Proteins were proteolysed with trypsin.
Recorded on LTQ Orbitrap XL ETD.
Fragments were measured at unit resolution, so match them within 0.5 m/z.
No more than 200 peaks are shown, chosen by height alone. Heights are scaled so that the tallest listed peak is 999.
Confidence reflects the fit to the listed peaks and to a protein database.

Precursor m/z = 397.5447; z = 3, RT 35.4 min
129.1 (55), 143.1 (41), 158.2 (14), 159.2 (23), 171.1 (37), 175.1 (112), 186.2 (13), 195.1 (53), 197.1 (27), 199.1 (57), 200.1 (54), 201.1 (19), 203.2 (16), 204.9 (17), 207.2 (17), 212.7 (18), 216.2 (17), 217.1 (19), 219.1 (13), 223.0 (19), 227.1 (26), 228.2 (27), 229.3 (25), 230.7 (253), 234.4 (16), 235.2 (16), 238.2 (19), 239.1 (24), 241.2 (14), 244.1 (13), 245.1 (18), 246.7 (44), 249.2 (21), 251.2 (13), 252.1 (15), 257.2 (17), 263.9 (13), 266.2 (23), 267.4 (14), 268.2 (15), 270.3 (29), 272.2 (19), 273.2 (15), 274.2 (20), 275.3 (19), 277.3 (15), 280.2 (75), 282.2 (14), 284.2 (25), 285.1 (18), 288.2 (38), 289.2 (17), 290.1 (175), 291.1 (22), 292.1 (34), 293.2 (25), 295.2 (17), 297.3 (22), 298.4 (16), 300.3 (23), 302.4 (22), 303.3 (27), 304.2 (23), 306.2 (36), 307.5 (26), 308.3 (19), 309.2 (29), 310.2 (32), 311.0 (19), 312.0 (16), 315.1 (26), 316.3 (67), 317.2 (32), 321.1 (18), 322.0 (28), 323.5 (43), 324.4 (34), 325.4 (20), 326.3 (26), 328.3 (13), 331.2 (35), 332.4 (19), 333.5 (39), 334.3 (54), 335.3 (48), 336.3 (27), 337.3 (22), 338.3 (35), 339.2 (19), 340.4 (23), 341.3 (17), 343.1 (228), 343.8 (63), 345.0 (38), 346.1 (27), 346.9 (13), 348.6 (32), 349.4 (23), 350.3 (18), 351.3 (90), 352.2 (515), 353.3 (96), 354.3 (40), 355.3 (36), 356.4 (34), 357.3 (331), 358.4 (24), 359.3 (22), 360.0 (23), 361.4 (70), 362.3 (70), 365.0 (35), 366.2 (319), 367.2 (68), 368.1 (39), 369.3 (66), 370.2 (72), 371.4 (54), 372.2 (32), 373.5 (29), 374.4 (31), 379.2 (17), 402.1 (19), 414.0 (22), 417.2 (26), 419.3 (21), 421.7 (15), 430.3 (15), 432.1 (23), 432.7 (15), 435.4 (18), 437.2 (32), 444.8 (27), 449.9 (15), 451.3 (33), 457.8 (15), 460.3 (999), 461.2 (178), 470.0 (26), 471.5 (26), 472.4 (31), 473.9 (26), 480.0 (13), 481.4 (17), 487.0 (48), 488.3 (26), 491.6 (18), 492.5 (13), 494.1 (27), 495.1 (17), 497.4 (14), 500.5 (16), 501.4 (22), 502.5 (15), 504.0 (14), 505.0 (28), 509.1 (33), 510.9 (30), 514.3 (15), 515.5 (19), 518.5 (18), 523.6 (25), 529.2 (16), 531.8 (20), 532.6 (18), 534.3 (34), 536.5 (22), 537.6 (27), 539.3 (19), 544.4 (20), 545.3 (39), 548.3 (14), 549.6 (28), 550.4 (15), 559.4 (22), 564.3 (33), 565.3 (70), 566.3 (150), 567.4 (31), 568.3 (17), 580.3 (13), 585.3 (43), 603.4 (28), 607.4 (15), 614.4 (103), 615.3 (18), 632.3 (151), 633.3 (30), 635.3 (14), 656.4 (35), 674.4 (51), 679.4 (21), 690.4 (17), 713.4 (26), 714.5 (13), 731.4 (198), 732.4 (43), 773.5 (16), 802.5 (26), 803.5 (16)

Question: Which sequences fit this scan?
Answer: KIGMDSVAVDR (very high, 98%)

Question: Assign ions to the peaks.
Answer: 175.1 is y1, 230.7 is y4(2+), 290.1 is y2, 357.3 is b7-H2O(2+), 366.2 is b7(2+), 460.3 is y4, 461.2 is y4 iso1, 545.3 is b5, 559.4 is y5, 632.3 is b6, 633.3 is b6 iso1, 731.4 is b7, 732.4 is b7 iso1

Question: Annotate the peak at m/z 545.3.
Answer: That's b5 at m/z 545.3, in other words the first 5 residues (KIGMD), charge 1+.